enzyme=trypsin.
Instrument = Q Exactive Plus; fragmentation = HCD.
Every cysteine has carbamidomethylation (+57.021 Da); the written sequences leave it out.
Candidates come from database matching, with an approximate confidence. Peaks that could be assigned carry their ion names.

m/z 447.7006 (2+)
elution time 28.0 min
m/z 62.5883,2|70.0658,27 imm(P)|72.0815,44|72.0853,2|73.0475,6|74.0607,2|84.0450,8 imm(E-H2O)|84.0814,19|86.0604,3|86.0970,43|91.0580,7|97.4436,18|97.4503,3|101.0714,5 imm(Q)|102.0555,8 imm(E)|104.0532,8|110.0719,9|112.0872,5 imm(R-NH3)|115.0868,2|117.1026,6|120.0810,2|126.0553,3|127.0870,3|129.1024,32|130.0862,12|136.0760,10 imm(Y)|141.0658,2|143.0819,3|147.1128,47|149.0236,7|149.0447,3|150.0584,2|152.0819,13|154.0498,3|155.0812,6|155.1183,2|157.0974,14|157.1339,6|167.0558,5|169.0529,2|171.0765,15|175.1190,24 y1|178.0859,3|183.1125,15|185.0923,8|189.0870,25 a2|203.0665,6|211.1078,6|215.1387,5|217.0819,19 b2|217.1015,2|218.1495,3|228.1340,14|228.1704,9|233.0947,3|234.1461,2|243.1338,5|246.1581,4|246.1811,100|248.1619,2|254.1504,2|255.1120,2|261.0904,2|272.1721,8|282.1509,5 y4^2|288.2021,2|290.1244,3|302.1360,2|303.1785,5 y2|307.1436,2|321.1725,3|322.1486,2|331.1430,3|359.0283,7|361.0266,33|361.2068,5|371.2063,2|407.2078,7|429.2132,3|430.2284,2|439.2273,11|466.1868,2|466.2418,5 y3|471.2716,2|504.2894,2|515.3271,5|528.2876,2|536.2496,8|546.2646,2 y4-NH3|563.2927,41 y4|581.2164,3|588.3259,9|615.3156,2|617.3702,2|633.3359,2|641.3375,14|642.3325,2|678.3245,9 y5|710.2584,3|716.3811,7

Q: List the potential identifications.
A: SEDPYQR (firm)

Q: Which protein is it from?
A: Importin-4 (Ipo4, Q8VI75), residues 363 to 369.